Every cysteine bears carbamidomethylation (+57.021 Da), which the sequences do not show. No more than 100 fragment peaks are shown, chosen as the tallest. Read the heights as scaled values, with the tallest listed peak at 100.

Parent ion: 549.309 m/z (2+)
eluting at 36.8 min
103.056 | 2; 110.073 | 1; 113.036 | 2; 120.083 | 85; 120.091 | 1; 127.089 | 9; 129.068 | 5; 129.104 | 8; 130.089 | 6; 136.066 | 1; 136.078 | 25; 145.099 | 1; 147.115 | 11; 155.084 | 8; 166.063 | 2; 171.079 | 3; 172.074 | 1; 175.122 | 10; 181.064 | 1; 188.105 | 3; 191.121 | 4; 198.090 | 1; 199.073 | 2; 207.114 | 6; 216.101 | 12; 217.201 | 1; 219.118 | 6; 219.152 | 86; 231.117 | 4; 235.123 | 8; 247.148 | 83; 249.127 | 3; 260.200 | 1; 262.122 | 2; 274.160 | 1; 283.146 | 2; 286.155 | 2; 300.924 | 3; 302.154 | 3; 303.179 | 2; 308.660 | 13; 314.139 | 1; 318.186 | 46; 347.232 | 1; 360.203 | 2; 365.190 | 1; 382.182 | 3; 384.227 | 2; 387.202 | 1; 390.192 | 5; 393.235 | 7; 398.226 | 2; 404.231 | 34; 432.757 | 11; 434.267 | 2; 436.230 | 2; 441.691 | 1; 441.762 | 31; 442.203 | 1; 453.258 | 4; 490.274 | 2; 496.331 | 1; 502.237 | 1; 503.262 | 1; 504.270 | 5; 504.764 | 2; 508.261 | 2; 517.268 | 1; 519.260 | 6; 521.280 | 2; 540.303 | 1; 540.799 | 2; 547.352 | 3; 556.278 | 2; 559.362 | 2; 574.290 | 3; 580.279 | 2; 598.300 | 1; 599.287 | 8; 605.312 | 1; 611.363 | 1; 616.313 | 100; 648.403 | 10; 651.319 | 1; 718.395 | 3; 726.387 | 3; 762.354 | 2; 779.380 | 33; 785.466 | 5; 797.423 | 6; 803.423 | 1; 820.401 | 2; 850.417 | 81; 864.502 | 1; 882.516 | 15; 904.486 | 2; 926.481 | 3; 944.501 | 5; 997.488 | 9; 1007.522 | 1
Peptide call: TNPHTISSIK
Chance of being right: 90%
Not ruled out: none
Modified residues: none
Chemical formula: C47H80N14O16
Explained intensity: 15%
Backbone bonds with an ion: 8 of 9
Protein match: Chaperone protein DnaK (dnaK, A0A1D2KP24)
Organism: Brochothrix thermosphacta
Neutral mass: 1096.603 Da
Peptide ends: one end was not made by the enzyme
Order not shown by the fragments: T1-N2
Annotation: y1 (147.115) | y2 (260.200) | y3 (347.232) | y4 (434.267) | y5 (547.352) | y6 (648.403) | y7 (785.466) | y7(2+) (393.235) | y8 (882.516) | y8(2+) (441.762) | b2 (216.101) | y1-H2O (129.104) | y1-NH3 (130.089) | y7-H2O(2+) (384.227) | y8-H2O (864.502) | y8-H2O(2+) (432.757) | y9-NH3(2+) (490.274) | b2-H2O (198.090) | b2-NH3 (199.073) | b8-H2O (820.401) | a2 (188.105) | parent-H2O(2+) (540.303) | parent-NH3(2+) (540.799) | H immonium (110.073)

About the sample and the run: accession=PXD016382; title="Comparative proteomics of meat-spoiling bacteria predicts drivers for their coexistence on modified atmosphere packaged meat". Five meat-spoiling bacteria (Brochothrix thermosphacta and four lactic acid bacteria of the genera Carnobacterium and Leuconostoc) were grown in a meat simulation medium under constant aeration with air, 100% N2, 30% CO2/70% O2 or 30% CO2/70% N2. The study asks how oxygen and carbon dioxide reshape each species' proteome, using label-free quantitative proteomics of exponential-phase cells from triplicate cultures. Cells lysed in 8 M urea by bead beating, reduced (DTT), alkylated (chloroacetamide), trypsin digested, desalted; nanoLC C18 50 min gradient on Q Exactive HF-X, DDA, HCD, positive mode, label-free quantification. Recorded for this sample: material: bacterial cells; medium: meat simulation medium; time: exponential growth phase. Digestion enzyme: trypsin. The mass spectrometer used was Q Exactive HF-X, with HCD as the fragmentation method.